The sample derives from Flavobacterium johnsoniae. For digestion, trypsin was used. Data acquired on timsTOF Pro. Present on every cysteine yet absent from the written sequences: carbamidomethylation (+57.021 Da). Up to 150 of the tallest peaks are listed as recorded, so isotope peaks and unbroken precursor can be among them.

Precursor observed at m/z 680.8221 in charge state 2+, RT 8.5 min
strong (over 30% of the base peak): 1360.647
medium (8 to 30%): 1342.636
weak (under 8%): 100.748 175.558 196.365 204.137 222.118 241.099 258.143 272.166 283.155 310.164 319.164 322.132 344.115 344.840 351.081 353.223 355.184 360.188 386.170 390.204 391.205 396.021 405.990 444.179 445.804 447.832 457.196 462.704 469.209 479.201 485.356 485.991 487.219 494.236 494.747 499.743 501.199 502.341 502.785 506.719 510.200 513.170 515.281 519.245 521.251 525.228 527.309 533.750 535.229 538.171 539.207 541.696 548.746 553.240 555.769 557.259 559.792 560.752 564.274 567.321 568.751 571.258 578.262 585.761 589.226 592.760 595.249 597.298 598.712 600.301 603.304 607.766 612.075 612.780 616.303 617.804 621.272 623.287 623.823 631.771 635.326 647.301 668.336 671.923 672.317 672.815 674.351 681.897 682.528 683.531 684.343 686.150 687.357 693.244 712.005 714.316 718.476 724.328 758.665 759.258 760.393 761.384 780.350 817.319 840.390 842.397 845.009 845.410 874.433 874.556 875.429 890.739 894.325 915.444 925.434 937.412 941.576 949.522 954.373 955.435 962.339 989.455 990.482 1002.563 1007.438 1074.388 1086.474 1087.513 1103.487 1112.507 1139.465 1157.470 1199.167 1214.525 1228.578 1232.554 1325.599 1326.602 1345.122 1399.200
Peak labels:
m/z 204.137: y2
m/z 258.143: b2
m/z 319.164: y3
m/z 390.204: y4
m/z 391.205: y4 isotope
m/z 469.209: b4-H2O
m/z 487.219: b4
m/z 519.245: y5
m/z 607.766: b11^2
m/z 616.303: y11^2
m/z 647.301: y6
m/z 672.317: precursor-NH3^2
m/z 760.393: y7
m/z 842.397: b7
m/z 874.433: y8
m/z 989.455: y9
m/z 1086.474: y10-NH3
m/z 1103.487: y10
m/z 1214.525: b11
m/z 1360.647: precursor
Interpretation: EKNDNLQEADGK [good]
Modified residues: none
Calculated monoisotopic mass: 1359.6266 Da
Bond coverage: 11 of 11
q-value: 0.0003
Precursor neutral mass: 1359.630 Da
Residues the ladder does not order: none